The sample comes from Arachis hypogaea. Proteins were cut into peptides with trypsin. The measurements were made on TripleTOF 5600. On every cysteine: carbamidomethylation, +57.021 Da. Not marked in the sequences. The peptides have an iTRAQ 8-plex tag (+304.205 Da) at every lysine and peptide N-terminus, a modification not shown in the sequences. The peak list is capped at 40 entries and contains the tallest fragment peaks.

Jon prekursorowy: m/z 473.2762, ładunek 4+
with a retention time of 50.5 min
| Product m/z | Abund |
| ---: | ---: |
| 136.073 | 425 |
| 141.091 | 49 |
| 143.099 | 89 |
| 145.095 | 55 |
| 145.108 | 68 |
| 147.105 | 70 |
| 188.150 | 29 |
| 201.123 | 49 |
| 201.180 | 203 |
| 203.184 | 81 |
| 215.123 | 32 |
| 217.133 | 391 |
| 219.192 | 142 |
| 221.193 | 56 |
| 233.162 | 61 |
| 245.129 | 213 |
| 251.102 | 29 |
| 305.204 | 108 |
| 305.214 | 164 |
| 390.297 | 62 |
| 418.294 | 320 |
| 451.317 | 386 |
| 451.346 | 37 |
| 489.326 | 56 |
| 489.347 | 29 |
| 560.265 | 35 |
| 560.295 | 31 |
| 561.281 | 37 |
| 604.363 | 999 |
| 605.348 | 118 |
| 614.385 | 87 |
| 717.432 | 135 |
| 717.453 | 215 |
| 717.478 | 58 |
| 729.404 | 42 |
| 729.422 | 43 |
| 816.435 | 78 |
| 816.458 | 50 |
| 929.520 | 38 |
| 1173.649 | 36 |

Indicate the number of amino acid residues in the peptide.
It contains 11 residues.

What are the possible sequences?
#1 IADIPFLSDYK - 0.99

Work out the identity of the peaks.
201.123 LS internal, 217.133 PF-CO internal, 245.129 PF internal, 305.214 intact tag, 390.297 a1, 418.294 b1, 451.317 y1, 489.326 b2, 604.363 b3, 614.385 y2, 717.453 b4, 729.404 y3, 816.435 y4, 929.520 y5, 1173.649 y7

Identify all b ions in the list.
b1, b2, b3 and b4.